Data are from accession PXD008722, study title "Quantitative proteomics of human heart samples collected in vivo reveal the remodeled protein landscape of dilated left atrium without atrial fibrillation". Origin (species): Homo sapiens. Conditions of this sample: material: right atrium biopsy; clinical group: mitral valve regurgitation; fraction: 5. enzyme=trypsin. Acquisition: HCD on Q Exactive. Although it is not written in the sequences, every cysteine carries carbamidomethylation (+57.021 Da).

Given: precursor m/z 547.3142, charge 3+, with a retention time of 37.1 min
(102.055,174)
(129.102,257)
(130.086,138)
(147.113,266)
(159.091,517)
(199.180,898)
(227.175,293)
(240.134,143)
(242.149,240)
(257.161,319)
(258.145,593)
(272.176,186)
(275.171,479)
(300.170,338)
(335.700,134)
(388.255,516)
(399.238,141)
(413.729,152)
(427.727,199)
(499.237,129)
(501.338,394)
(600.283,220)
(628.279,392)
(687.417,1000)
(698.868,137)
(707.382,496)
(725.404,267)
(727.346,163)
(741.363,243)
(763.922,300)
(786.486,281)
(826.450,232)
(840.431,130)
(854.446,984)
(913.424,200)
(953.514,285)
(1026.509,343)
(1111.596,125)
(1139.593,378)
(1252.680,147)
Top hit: LLNRNNEVWLIQK [0.99]
Theoretical neutral mass: 1638.9206 Da
Protein: Heme-binding protein 2 (HEBP2, Q9Y5Z4)
Residues: 185-197
Labelled peaks:
immonium E: 102.055
y1-H2O: 129.102
y1-NH3: 130.086
y1: 147.113
immonium W: 159.091
a2: 199.180
b2: 227.175
int IQ: 242.149
y2-H2O: 257.161
y2-NH3: 258.145
int WL-CO: 272.176
y2: 275.171
int WL: 300.170
y5-NH3^2+: 335.700
y3: 388.255
int VWL: 399.238
b7^2+: 427.727
int NRNN: 499.237
y4: 501.338
y5: 687.417
y11-NH3^2+: 698.868
y11^2+: 707.382
b6: 725.404
y12^2+: 763.922
y6: 786.486
a7: 826.450
b7: 854.446
b8: 953.514
a9: 1111.596
b9: 1139.593
b10: 1252.680